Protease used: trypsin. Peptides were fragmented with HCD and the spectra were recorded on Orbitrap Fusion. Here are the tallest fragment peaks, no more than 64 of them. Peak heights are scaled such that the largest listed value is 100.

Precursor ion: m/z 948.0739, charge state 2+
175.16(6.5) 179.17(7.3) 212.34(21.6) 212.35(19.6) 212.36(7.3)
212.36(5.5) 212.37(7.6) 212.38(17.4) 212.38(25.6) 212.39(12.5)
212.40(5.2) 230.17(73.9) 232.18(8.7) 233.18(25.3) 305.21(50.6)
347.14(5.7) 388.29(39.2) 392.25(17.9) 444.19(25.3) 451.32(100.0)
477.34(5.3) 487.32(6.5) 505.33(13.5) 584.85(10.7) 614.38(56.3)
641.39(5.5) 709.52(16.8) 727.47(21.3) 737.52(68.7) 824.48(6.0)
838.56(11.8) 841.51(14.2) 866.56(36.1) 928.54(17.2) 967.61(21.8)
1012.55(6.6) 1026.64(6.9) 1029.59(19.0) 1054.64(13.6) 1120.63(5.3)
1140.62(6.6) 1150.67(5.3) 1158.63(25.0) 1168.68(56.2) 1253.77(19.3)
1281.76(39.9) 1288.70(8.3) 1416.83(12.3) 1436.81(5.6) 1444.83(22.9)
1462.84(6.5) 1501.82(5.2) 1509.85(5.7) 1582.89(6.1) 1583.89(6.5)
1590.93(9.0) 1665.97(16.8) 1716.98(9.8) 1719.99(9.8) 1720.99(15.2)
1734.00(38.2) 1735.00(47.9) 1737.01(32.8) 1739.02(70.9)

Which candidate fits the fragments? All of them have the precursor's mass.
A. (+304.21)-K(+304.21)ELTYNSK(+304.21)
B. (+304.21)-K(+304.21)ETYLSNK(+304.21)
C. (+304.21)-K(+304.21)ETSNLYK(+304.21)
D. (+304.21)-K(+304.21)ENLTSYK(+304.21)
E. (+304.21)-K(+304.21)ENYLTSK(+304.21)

C. Matches among the b and y ions: 6 for A, 8 for B, 16 for C, 9 for D and 6 for E.

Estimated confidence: 99%
Identified fragments: 451.32 = y1, 614.38 = y2, 727.47 = y3, 841.51 = y4, 928.54 = y5, 1029.59 = y6, 1158.63 = y7, 737.52 = b1, 866.56 = b2, 967.61 = b3, 1054.64 = b4, 1168.68 = b5, 584.85 = b5^2, 1281.76 = b6, 641.39 = b6^2, 1444.83 = b7, 824.48 = y4-17, 1140.62 = y7-18, 1150.67 = b5-18, 709.52 = a1, 838.56 = a2, 1026.64 = a4, 1253.77 = a6, 1416.83 = a7, 305.21 = tag ion